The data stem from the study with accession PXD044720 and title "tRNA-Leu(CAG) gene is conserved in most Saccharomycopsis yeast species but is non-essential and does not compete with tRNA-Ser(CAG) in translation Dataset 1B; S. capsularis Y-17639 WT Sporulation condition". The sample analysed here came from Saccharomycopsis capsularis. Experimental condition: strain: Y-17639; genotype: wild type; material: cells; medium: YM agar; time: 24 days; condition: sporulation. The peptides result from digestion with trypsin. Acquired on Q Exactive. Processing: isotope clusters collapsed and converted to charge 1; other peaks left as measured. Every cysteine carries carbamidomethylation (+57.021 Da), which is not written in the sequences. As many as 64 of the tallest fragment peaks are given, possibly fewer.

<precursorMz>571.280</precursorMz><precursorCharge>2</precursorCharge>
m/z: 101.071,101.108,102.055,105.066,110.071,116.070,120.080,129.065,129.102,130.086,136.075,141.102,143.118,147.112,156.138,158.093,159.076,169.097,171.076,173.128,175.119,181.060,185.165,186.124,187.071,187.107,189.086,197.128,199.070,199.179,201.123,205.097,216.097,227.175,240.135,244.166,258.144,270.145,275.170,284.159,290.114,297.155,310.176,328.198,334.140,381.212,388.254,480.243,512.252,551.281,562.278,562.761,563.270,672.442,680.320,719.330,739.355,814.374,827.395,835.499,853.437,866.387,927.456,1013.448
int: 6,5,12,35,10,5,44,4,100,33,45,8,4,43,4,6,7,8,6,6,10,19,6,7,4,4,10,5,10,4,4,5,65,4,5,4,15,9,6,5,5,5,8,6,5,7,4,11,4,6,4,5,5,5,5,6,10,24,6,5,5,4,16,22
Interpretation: KGEFEAGFEK [very high, 99%]
Modified residues: none
Formula: C52H76N12O17
From protein: Elongation factor 1 alpha-like protein (DASC09_038020, A0AAV5QNT6)
Neutral mass: 1140.545 Da
Peaks accounted for: 147.112 = y1, 480.243 = y4, 551.281 = y5, 680.320 = y6, 827.395 = y7, 1013.448 = y9, 186.124 = b2, 719.330 = b7, 129.102 = y1-H2O, 130.086 = y1-NH3, 258.144 = y2-H2O, 169.097 = b2-NH3, 297.155 = b3-H2O, 101.108 = a1, 562.278 = p-H2O(2+), 562.761 = p-NH3(2+), 334.140 = int. GEF, 102.055 = imm. E, 120.080 = imm. F